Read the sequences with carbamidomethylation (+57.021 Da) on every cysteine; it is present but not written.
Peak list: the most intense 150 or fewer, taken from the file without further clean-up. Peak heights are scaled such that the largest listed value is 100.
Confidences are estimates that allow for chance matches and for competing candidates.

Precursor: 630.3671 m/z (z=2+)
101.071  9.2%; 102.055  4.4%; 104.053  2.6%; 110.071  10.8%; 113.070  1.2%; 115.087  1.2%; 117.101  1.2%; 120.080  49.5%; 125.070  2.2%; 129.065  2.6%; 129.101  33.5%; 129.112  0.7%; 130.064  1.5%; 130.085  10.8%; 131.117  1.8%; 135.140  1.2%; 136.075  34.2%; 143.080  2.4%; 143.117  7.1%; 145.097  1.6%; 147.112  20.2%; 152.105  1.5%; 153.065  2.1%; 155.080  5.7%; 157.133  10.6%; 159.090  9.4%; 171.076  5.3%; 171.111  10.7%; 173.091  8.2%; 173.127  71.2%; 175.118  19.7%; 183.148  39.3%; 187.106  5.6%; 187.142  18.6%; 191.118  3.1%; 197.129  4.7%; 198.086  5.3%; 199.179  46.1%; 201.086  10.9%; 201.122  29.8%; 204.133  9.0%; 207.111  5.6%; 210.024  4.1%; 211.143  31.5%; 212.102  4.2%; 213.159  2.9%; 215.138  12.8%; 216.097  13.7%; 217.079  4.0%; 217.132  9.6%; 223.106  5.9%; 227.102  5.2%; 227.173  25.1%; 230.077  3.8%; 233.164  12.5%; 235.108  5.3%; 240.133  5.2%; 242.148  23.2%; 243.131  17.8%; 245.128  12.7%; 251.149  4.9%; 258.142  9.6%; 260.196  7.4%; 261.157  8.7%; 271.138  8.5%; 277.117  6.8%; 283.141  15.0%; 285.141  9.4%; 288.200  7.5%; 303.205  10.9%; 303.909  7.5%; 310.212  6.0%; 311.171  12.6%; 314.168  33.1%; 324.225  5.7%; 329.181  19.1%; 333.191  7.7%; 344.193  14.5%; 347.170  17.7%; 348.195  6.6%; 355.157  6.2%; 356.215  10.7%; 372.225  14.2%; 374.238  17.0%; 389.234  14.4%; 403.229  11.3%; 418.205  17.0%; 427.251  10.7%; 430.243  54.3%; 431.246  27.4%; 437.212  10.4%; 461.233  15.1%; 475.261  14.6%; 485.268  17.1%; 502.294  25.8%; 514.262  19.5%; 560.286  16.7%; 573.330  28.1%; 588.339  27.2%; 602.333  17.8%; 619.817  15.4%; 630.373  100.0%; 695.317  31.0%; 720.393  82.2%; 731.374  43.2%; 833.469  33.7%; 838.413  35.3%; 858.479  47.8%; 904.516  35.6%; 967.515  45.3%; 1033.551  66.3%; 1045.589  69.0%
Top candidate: ILEALFAQAVGK
How sure: almost certain, 99%
Modified residues: none; Elemental formula: C59H98N14O16; Mass error: -7.0 ppm; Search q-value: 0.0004; Protein match: Uncharacterized protein (PPAR00522_LOCUS17329, A0A7S0VIR1); Stretches of unproven order: A9-V10
Peak labels: 101.07 = Q immonium; 102.06 = E immonium; 120.08 = F immonium; 129.10 = y1-H2O; 130.09 = y1-NH3; 147.11 = y1; 187.11 = y2-NH3; 199.18 = a2; 204.13 = y2; 227.17 = b2; 271.14 = internal-AQA; 314.17 = internal-LEA; 347.17 = internal-FAQ; 356.22 = b3; 374.24 = y4; 403.23 = internal-ALFA; 418.21 = internal-FAQA; 427.25 = b4; 461.23 = internal-EALF; 485.27 = y5-NH3; 502.29 = y5; 573.33 = y6; 720.39 = y7; 904.52 = y9; 1033.55 = y10

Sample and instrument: The sample derives from Polytomella sp. SAG 198.80. Experimental condition: strain: SAG 198.80; material: cells; medium: HAP medium with acetate (1 gC/L); time: exponential growth phase. Enzymatic digestion was performed using trypsin. Instrument | Q Exactive HF.